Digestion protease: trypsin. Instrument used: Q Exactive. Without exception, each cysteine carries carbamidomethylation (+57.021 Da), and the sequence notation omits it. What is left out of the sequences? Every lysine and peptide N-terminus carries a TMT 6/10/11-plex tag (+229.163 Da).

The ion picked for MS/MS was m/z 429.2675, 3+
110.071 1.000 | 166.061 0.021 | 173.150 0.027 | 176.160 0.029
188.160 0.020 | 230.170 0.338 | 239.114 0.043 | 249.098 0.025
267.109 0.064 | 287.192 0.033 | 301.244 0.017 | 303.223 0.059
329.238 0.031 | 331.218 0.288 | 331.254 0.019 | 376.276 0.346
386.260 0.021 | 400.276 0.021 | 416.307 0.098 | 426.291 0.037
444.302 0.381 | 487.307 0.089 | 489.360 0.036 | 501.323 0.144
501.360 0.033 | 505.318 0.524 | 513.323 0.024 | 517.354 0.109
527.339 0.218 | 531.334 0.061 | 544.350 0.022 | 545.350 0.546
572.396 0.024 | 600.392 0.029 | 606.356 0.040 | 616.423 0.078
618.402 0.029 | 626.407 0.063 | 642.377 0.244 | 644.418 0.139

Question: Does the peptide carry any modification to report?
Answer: None.

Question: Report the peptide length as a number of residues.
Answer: 7 residues long.

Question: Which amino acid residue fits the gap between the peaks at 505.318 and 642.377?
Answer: The peaks are 137.059 apart, matching histidine (H) with residue mass 137.059.

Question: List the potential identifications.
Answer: TLTVHEK
Confidence: firm

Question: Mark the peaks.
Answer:
376.28,y1
505.32,y2
642.38,y3
331.22,b1
444.30,b2
545.35,b3
644.42,b4
487.31,y2-H2O
426.29,b2-H2O
527.34,b3-H2O
626.41,b4-H2O
303.22,a1
416.31,a2
517.35,a3
616.42,a4
239.11,HE-CO internal
249.10,HE-H2O internal
267.11,HE internal
110.07,imm H
230.17,cleaved tag

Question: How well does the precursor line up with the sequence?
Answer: The m/z should be 429.2675 in theory, so the error is 0.0 ppm.

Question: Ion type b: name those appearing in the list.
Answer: b1, b2, b3 and b4.